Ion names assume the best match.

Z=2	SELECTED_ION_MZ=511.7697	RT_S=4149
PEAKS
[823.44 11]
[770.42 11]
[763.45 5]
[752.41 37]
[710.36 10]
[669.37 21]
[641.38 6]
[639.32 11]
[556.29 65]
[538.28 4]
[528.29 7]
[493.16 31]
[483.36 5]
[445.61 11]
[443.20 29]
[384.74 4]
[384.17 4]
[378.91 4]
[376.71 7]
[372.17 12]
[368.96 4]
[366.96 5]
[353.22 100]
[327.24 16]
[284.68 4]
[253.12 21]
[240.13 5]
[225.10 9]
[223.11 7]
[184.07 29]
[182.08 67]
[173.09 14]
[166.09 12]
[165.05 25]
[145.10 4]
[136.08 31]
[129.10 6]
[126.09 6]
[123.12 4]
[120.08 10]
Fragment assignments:
182.08,y1+
556.29,b5+
752.41,b7-H2O+
136.08,immonium Y
443.20,b4+
253.12,y2+
669.37,b6+
173.09,internal TA
372.17,b3+
823.44,b8-H2O+
770.42,b7+
120.08,immonium F
225.10,b2+
528.29,a5+
376.71,b7-H2O++
641.38,a6+
538.28,b5-H2O+
145.10,internal TA-CO
Suggested sequence: SHFALITAY - very high
Mods: none
Molecular formula: C49H71N11O13
Calculated monoisotopic mass: 1021.5233 Da
Mass error: +1.5 ppm
Matched intensity: 54%
Cleavages seen: 7 of 8
Taxon: Homo sapiens
Neutral mass: 1021.525 Da

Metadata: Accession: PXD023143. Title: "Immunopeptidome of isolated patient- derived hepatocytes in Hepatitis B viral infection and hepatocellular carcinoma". The sample was sourced from Homo sapiens. Sample conditions: extract: HLA-I bound peptides (immunoprecipitation). Was there a digestion step? No, the peptides were measured without protease treatment. The measurements used Orbitrap Fusion Lumos as the mass spectrometer and HCD for fragmentation.